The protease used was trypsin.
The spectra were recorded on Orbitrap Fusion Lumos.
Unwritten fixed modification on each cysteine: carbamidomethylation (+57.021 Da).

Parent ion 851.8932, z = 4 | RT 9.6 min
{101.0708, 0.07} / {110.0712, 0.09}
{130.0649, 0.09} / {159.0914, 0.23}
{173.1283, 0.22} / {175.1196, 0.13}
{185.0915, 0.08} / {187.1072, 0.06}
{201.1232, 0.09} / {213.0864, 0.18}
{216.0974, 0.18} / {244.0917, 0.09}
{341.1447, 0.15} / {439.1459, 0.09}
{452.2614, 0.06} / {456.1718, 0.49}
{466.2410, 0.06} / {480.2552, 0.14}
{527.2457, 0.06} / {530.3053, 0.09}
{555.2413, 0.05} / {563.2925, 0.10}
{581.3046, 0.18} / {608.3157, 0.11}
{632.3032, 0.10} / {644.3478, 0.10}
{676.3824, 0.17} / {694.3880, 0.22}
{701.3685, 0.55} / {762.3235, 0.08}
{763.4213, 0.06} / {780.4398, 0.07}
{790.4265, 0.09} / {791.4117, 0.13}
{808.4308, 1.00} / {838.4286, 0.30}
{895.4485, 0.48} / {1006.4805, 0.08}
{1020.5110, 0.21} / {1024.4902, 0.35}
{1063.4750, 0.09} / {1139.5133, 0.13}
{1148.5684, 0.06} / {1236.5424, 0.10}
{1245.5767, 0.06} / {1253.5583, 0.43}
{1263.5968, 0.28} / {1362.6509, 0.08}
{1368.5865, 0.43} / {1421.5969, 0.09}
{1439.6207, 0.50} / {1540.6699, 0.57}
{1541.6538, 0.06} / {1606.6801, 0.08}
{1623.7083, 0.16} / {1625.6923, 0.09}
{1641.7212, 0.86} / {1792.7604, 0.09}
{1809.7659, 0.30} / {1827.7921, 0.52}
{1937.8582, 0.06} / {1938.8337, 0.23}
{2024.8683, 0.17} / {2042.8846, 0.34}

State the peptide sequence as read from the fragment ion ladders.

The precursor ion (m/z 851.8932, charge 4+) has a neutral mass of 3403.544 Da.

y series (read from the C-terminus; start 19.018, water plus a proton):
y1 175.1196: +156.1018 = R
y 530.3053: +355.1857 = residues left unassigned
y 644.3478: +114.0425 = N
y 701.3685: +57.0207 = G
y 838.4286: +137.0601 = H
y 895.4485: +57.0199 = G
y 1024.4902: +129.0417 = E
y 1139.5133: +115.0231 = D
y 1253.5583: +114.0450 = N
y 1368.5865: +115.0282 = D
y 1439.6207: +71.0342 = A
y 1540.6699: +101.0492 = T
y 1641.7212: +101.0513 = T
y 1827.7921: +186.0709 = W
y 2042.8846: +215.0925 = a mass that would fit N + T, or Q + S
Spacing between the final y ion and MH+: 1361.67 = residues left unassigned

b ions, from the N-terminus, starting at a proton (1.007):
b2 201.1232: +200.1159 = a mass that would fit L/I + S, or T + V
b 480.2552: +279.1320 = residues left unassigned
b 581.3046: +101.0494 = T
b 694.3880: +113.0834 = L/I
b 808.4308: +114.0428 = N
b 1020.5110: +212.0802 = a mass that would fit D + P
b 1148.5684: +128.0574 = Q
b 1263.5968: +115.0284 = D
b 1362.6509: +99.0541 = V

That gives (200.1159 Da)(279.1320 Da)TLN(212.0802 Da)QDV(215.0925 Da)WTTADNDEGHGN(355.1857 Da)R; these steps do not settle the rest. Read L as L or I.

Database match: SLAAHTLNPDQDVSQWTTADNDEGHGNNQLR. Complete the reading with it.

- SL: calculated 200.116, observed 200.1159
- AAH: calculated 279.133, observed 279.1320
- PD: calculated 212.080, observed 212.0802
- SQ: calculated 215.091, observed 215.0925
- NQL: calculated 355.186, observed 355.1857
Total: 3403.541 Da calculated, 3403.544 Da from the precursor.

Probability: 99%
Labelled peaks:
* 101.0708 = imm Q
* 110.0712 = imm H
* 159.0914 = imm W
* 173.1283 = a2
* 175.1196 = y1
* 185.0915 = internal-PD-CO
* 187.1072 = internal-VS
* 201.1232 = b2
* 213.0864 = internal-PD
* 216.0974 = internal-SQ
* 244.0917 = internal-DQ
* 341.1447 = internal-PDQ
* 452.2614 = a5
* 456.1718 = internal-PDQD
* 466.2410 = internal-HTLN
* 480.2552 = b5
* 530.3053 = y4
* 555.2413 = internal-PDQDV
* 563.2925 = b6-H2O
* 581.3046 = b6
* 632.3032 = b12^2+
* 644.3478 = y5
* 676.3824 = b7-H2O
* 694.3880 = b7
* 701.3685 = y6
* 762.3235 = y14-NH3^2+
* 780.4398 = a8
* 790.4265 = b8-H2O
* 791.4117 = b8-NH3
* 808.4308 = b8
* 838.4286 = y7
* 895.4485 = y8
* 1006.4805 = y9-H2O
* 1020.5110 = b10
* 1024.4902 = y9
* 1139.5133 = y10
* 1148.5684 = b11
* 1236.5424 = y11-NH3
* 1245.5767 = b12-H2O
* 1253.5583 = y11
* 1263.5968 = b12
* 1362.6509 = b13
* 1368.5865 = y12
* 1439.6207 = y13
* 1540.6699 = y14
* 1623.7083 = y15-H2O
* 1641.7212 = y15
* 1827.7921 = y16
* 1937.8582 = y17-H2O
* 1938.8337 = y17-NH3
* 2024.8683 = y18-H2O
* 2042.8846 = y18